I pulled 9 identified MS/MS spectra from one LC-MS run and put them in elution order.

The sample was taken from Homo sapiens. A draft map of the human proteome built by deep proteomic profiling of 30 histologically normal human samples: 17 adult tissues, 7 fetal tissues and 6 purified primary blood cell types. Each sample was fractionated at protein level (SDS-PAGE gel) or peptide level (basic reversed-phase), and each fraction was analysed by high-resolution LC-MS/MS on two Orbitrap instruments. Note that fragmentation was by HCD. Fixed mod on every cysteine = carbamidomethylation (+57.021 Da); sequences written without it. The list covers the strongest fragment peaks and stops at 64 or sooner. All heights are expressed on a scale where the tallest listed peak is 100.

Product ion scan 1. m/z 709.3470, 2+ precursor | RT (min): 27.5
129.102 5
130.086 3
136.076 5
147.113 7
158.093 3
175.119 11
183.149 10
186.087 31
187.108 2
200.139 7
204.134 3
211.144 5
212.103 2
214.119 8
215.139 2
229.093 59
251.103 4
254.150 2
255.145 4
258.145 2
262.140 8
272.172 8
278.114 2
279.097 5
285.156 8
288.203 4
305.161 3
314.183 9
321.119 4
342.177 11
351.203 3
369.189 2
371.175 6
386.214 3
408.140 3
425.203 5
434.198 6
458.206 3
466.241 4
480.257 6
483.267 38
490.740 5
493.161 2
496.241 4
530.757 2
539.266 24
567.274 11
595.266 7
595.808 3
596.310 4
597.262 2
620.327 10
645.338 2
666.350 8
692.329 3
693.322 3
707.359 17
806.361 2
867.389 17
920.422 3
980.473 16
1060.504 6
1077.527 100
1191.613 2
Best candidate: [+42.0106]-ANLPLCSHPNPR
Conf.: 0.90
Calculated mass: 1416.6932 Da
Explained intensity: 54%
Backbone bonds with an ion: 10 of 11
Protein match: Spermidine synthase (SRM, P19623)
Precursor neutral mass: 1416.679 Da
Order taken from the database: A1-N2
Peak labels:
y1-NH3: 158.09
y1: 175.12
int LP-CO: 183.15
int LP: 211.14
int PN: 212.10
y2-NH3: 255.15
y2: 272.17
y3-NH3: 369.19
int PLC: 371.18
y3: 386.21
y7++: 434.20
int PLCS: 458.21
y4-NH3: 466.24
y4: 483.27
y8++: 490.74
y9-NH3++: 530.76
y9++: 539.27
int PLCSH: 595.27
y10++: 595.81
y5: 620.33
y6: 707.36
y7: 867.39
y8: 980.47
y9-NH3: 1060.50
y9: 1077.53

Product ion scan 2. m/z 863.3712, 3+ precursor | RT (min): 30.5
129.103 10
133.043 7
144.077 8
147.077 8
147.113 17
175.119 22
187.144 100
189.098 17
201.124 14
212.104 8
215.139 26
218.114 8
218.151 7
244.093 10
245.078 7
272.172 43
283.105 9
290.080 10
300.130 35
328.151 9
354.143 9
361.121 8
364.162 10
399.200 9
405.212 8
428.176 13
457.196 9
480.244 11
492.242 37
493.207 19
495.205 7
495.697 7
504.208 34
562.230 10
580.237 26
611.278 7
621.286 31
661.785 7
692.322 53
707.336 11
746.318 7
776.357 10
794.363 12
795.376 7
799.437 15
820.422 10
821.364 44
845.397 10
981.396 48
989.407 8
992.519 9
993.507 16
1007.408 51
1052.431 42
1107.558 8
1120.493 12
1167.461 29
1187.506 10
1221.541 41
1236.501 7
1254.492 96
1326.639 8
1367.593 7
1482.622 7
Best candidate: TLPEHESPSQDISDACEAESTER
Conf.: 0.99
Calculated mass: 2587.0980 Da
Explained intensity: 61%
Backbone bonds with an ion: 14 of 22
Protein match: Leucine-rich repeat flightless-interacting protein 1 (LRRFIP1, Q32MZ4)
Precursor neutral mass: 2587.092 Da
Order taken from the database: T1-L2, P3-E6, P8-D11, T21-E22
Peak labels:
imm C(cam): 133.04
y1: 175.12
a2: 187.14
int IS: 201.12
b2: 215.14
int QD: 244.09
int CE: 290.08
int HES: 354.14
int ACE: 361.12
int PEH: 364.16
y3: 405.21
int PSQD: 428.18
y4: 492.24
int PEHE: 493.21
int PEHES: 580.24
b11++: 611.28
y5: 621.29
y6: 692.32
b6: 707.34
b7-H2O: 776.36
b7: 794.36
y7: 821.36
y8: 981.40
y9: 1052.43
y10: 1167.46
b11: 1221.54
y11: 1254.49

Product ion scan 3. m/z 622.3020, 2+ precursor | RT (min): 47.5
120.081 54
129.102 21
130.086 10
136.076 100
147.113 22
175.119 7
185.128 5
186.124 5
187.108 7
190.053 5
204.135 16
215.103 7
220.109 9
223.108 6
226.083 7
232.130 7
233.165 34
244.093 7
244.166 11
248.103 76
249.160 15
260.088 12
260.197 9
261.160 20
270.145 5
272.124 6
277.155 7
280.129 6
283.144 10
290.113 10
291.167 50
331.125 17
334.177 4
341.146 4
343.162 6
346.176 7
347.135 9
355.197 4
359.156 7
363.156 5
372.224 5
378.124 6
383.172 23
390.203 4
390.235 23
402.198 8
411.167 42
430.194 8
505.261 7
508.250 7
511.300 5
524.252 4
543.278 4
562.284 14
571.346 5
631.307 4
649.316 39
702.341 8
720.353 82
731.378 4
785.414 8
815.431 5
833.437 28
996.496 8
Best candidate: [+43.0058]-GFYIASGDVSGK
Conf.: 0.99
Calculated mass: 1242.5881 Da
Explained intensity: 75%
Backbone bonds with an ion: 10 of 11
Protein match: WD repeat-containing protein 1 (WDR1, O75083)
Precursor neutral mass: 1242.589 Da
Order taken from the database: G1-F2
Peak labels:
imm F: 120.08
y1-H2O: 129.10
y1-NH3: 130.09
imm Y: 136.08
y1: 147.11
int IA: 185.13
y2-H2O: 186.12
y2-NH3: 187.11
y2: 204.14
int DV: 215.10
a2: 220.11
b2: 248.10
int YI-CO: 249.16
int SGD: 260.09
int GDV: 272.12
int YI: 277.16
y3: 291.17
int ASGD: 331.13
int SGDV: 359.16
y4-H2O: 372.22
a3: 383.17
y4: 390.24
b3: 411.17
y5: 505.26
b4: 524.25
y6: 562.28
y7-H2O: 631.31
y7: 649.32
y8-H2O: 702.34
y8: 720.35
y9-H2O: 815.43
y9: 833.44
y10: 996.50

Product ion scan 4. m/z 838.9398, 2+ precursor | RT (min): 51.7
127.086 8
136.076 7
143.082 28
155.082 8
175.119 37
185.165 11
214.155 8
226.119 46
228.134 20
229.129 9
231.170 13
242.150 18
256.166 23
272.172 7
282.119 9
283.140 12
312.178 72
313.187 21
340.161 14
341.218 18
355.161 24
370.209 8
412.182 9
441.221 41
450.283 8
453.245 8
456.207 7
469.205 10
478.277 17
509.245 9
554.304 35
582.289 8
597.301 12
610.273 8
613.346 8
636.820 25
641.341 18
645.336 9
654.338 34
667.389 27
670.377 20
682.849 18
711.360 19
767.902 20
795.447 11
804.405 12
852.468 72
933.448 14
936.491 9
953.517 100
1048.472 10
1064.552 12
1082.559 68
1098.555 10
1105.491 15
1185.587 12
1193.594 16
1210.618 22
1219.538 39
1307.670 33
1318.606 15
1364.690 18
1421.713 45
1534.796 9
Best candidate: [+43.0058]-VLGGPQETGQLLEHR
Conf.: 0.99
Calculated mass: 1675.8642 Da
Explained intensity: 75%
Backbone bonds with an ion: 14 of 14
Protein match: Aldehyde dehydrogenase family 3 member B1 (ALDH3B1, P43353)
Precursor neutral mass: 1675.865 Da
Order taken from the database: none
Peak labels:
int GP-CO: 127.09
b1: 143.08
int GP: 155.08
y1: 175.12
int QL-CO: 214.16
int PQ: 226.12
int LGG: 228.13
int QL: 242.15
b2: 256.17
int GPQ: 283.14
y2: 312.18
b3: 313.19
int GGPQ: 340.16
int PQE: 355.16
b4: 370.21
int GPQE: 412.18
y3: 441.22
int PQET: 456.21
y4: 554.30
y10-NH3++: 597.30
y11-H2O++: 645.34
y11++: 654.34
y5: 667.39
y12++: 682.85
y13++: 711.36
y14++: 767.90
y6: 795.45
y7: 852.47
y8-NH3: 936.49
y8: 953.52
y9-H2O: 1064.55
y9: 1082.56
y10-NH3: 1193.59
y10: 1210.62
y11: 1307.67
y12: 1364.69
y13: 1421.71
y14: 1534.80

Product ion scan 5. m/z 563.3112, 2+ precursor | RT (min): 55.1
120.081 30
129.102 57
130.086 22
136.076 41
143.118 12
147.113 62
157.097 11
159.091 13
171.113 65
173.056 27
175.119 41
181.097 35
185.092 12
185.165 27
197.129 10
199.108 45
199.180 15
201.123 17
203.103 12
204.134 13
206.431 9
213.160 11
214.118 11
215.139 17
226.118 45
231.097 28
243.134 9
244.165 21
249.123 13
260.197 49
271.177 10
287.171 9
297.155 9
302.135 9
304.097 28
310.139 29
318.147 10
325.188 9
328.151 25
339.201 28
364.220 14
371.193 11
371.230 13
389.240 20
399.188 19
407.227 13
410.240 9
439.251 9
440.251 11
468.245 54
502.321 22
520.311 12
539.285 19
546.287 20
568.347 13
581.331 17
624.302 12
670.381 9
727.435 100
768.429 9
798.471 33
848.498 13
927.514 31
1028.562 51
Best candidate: PTEAPQLELK
Conf.: 0.99
Calculated mass: 1124.6077 Da
Explained intensity: 64%
Backbone bonds with an ion: 8 of 9
Protein match: BRO1 domain-containing protein BROX (BROX, Q5VW32)
Precursor neutral mass: 1124.608 Da
Order taken from the database: P5-Q6
Peak labels:
y1-H2O: 129.10
y1-NH3: 130.09
y1: 147.11
a2: 171.11
b2-H2O: 181.10
b2: 199.11
int TE-CO: 203.10
int LE-CO: 215.14
int PQ: 226.12
int TE: 231.10
int LE: 243.13
y2: 260.20
int APQ: 297.16
int TEA: 302.14
b3-H2O: 310.14
b3: 328.15
int PQL: 339.20
y6++: 364.22
a4: 371.19
y3-H2O: 371.23
y3: 389.24
b4: 399.19
int APQL: 410.24
int PQLE: 468.25
y4: 502.32
int PQLEL: 581.33
b6: 624.30
y6: 727.44
y7: 798.47
y8: 927.51
y9: 1028.56

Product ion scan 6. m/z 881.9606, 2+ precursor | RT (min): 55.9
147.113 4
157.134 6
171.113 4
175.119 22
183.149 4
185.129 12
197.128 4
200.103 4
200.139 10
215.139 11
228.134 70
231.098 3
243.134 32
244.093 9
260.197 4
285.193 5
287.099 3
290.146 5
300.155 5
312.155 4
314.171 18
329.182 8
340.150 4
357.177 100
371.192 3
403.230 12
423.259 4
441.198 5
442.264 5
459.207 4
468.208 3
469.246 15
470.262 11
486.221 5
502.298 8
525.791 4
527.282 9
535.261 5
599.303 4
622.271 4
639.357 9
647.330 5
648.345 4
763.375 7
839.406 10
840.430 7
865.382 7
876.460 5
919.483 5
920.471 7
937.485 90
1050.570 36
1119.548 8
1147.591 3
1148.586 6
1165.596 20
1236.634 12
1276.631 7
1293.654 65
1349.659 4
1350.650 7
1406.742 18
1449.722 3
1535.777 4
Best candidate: [+43.0058]-ALEIGADLPSNHVIDR
Conf.: 0.99
Calculated mass: 1761.9010 Da
Explained intensity: 79%
Backbone bonds with an ion: 13 of 15
Protein match: Protein arginine N-methyltransferase 5 (PRMT5, O14744)
Precursor neutral mass: 1761.907 Da
Order taken from the database: A1-L2, S10-N11
Peak labels:
int IG: 171.11
y1: 175.12
a2: 200.14
int LE-CO: 215.14
b2: 228.13
int LE: 243.13
int GAD: 244.09
y2: 290.15
int EIG: 300.16
a3: 329.18
b3: 357.18
int EIGA: 371.19
y3: 403.23
a4: 442.26
y8++: 469.25
b4: 470.26
y4: 502.30
y9++: 525.79
b5: 527.28
int PSNHV: 535.26
y5: 639.36
y12++: 647.33
int PSNHVI: 648.35
y7: 840.43
y8-H2O: 919.48
y8: 937.49
y9: 1050.57
y10-H2O: 1147.59
y10: 1165.60
y11: 1236.63
y12-NH3: 1276.63
y12: 1293.65
y13: 1406.74
y14: 1535.78

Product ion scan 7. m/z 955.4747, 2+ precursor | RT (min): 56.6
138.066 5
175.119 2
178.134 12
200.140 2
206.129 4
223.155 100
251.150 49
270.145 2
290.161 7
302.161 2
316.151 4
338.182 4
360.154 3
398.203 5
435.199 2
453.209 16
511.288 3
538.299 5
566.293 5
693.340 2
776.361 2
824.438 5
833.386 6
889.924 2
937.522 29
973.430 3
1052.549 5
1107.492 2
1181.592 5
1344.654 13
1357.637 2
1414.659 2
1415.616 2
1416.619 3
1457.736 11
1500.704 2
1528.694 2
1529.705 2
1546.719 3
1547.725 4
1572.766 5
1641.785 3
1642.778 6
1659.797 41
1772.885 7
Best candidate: HISDLYEDLRDGHNLI
Conf.: 0.99
Calculated mass: 1908.9330 Da
Explained intensity: 83%
Backbone bonds with an ion: 14 of 15
Protein match: Plectin (PLEC, Q15149)
Precursor neutral mass: 1908.935 Da
Order taken from the database: R10-D11
Peak labels:
a2: 223.16
b2: 251.15
int ISD: 316.15
b3: 338.18
b4-H2O: 435.20
b4: 453.21
a5: 538.30
b5: 566.29
b13++: 776.36
y7: 824.44
b14++: 833.39
b15++: 889.92
y8: 937.52
b8: 973.43
y9: 1052.55
y10: 1181.59
y11: 1344.65
b11: 1357.64
b12: 1414.66
y12: 1457.74
y13: 1572.77
y14-H2O: 1641.79
y14-NH3: 1642.78
y14: 1659.80
y15: 1772.89

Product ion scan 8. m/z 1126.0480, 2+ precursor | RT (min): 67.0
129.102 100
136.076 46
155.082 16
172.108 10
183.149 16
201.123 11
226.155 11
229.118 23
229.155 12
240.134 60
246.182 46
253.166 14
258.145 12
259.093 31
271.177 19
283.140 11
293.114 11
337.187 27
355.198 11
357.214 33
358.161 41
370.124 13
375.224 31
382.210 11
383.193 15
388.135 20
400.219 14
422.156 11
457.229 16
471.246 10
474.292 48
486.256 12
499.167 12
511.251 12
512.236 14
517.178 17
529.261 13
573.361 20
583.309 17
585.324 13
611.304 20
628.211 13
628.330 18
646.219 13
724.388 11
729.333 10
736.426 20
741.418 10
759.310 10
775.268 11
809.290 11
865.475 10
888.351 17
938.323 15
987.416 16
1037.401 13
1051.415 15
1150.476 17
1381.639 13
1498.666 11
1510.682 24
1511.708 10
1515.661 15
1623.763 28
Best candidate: [+43.0058]-KVEEVLEEEEEEYVVEKV
Conf.: 0.99
Calculated mass: 2250.0791 Da
Explained intensity: 65%
Backbone bonds with an ion: 13 of 17
Protein match: Chromobox protein homolog 1 (CBX1, P83916)
Precursor neutral mass: 2250.081 Da
Order taken from the database: K17-V18
Peak labels:
imm Y: 136.08
b1: 172.11
int VE-CO: 201.12
int VE: 229.12
y2-NH3: 229.16
int EK-H2O: 240.13
y2: 246.18
b2-H2O: 253.17
int EK: 258.15
int EE: 259.09
b2: 271.18
int EY: 293.11
y3-H2O: 357.21
int VEE: 358.16
int EEE-H2O: 370.12
y3: 375.22
b3-H2O: 382.21
b3-NH3: 383.19
int EEE: 388.14
b3: 400.22
int EEY: 422.16
int VEEV: 457.23
int EEVL: 471.25
y4: 474.29
b4-H2O: 511.25
b4-NH3: 512.24
int EEEE: 517.18
b4: 529.26
y5: 573.36
b5-NH3: 611.30
b5: 628.33
b6-NH3: 724.39
y6: 736.43
b6: 741.42
y7: 865.48
y11: 1381.64
y12: 1510.68
b12: 1515.66
y13: 1623.76

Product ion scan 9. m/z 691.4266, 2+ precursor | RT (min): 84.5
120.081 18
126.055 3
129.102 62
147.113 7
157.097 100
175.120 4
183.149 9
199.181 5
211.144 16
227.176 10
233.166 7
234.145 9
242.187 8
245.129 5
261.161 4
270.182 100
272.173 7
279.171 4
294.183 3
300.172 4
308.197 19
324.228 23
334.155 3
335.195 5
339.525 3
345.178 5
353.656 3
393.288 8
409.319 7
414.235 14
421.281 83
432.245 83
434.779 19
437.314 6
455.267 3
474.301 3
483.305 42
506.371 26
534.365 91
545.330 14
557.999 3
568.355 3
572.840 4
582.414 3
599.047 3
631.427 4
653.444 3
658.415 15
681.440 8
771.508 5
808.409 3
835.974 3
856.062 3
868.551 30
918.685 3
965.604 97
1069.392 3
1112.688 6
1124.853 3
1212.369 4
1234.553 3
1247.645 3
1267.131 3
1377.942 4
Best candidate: [+43.0058]-ILFPPLLIPTSK
Conf.: 0.99
Calculated mass: 1380.8381 Da
Explained intensity: 86%
Backbone bonds with an ion: 10 of 11
Protein match: ATP synthase F(0) complex subunit a (MT-ATP6, P00846)
Precursor neutral mass: 1380.839 Da
Order taken from the database: P5-L6
Peak labels:
imm F: 120.08
a1: 129.10
y1: 147.11
b1: 157.10
int PL-CO: 183.15
int LL-CO: 199.18
int PL: 211.14
int LL: 227.18
int LF-CO: 233.17
y2: 234.15
a2: 242.19
int FP: 245.13
int LF: 261.16
b2: 270.18
int PPL: 308.20
int PLL: 324.23
y3: 335.20
y4-H2O: 414.24
int PPLL: 421.28
y4: 432.25
y8++: 434.78
int PLLI: 437.31
int LFPP: 455.27
y9-H2O++: 474.30
y9++: 483.31
int PPLLI: 534.37
y5: 545.33
y6: 658.42
y8: 868.55
y9: 965.60